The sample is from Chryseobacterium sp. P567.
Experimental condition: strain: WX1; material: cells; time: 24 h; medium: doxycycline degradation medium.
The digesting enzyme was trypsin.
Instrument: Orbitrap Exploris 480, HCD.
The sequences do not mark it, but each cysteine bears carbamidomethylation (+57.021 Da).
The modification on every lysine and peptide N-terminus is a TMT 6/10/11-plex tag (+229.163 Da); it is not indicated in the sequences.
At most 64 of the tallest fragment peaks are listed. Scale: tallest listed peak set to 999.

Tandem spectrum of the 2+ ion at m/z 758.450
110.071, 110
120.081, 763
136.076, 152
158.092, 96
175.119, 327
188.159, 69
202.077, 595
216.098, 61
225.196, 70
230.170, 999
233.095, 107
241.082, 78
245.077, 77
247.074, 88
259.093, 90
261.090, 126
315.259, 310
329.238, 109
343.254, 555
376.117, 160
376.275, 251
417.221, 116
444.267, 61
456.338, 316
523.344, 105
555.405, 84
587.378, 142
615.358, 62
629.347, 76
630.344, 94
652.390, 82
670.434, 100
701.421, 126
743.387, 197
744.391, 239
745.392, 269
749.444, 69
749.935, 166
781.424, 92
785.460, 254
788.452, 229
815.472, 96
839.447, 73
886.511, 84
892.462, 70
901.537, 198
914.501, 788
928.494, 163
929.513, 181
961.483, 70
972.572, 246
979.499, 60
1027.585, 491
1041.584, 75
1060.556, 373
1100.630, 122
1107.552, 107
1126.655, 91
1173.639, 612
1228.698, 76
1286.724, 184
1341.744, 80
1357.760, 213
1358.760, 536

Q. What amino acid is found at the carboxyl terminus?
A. Arginine (R)

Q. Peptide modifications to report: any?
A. No, there is none to report.

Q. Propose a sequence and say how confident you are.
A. ILMNSLAQQLR 99%

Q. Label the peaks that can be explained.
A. {"y1-17": 158.092, "y1": 175.119, "tag ion": 230.170, "a1": 315.259, "b1": 343.254, "b2": 456.338, "b3": 587.378, "y5": 615.358, "b4": 701.421, "p-18(2+)": 749.444, "p-17(2+)": 749.935, "b5": 788.452, "y7": 815.472, "b6": 901.537, "y8": 929.513, "b7": 972.572, "y9": 1060.556, "b8": 1100.630, "y10": 1173.639, "b9": 1228.698}

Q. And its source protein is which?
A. Efflux RND transporter periplasmic adaptor subunit (EG352_07700, A0AAD0YUR8, Chryseobacterium indologenes), residues 166 to 176 (other genes whose proteins hold it: 3).

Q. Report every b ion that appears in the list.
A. b1, b2, b3, b4, b5, b6, b7, b8 and b9.

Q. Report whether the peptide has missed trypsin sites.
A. No missed sites.

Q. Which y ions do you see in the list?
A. y1, y5, y7, y8, y9 and y10.